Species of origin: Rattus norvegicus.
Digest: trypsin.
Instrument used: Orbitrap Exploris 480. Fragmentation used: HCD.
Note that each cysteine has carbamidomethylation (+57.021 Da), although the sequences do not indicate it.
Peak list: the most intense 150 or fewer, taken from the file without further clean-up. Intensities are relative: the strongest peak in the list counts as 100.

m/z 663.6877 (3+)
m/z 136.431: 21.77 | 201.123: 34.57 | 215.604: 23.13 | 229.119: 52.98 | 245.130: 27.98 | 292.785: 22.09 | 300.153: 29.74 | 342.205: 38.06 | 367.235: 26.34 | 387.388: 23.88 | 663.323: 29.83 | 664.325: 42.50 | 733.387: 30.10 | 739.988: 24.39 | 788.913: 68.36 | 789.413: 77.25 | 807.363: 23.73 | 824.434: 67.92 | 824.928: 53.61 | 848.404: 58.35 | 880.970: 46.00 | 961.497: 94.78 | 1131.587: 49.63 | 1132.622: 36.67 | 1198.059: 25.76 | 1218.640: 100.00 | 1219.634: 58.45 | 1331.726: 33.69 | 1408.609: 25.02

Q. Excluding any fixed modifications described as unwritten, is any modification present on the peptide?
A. The answer is no.

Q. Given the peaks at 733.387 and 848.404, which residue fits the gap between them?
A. The spacing of 115.017 matches aspartate (D), whose residue mass is 115.027.

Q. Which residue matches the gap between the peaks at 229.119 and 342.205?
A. The gap comes to 113.086. The residue that fits is leucine or isoleucine (L/I), residue mass 113.084.

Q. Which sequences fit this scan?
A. IDLAGSTLSGILDKDLSDR (99%)

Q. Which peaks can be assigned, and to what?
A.
y11	1218.64
y8	961.50
y15^2+ iso1	789.41
y15^2+	788.91
y16^2+	824.43
y11 iso1	1219.63
y7	848.40
b2	229.12
y10	1131.59
y17^2+	880.97
b3	342.21
a2	201.12
y12	1331.73
y6	733.39

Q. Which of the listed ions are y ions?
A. y6, y7, y8, y10, y11, y12, y15, y16 and y17.

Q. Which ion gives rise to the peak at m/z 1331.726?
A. At m/z 1331.726: y12, corresponding to the last 12 residues (LSGILDKDLSDR), charge 1+.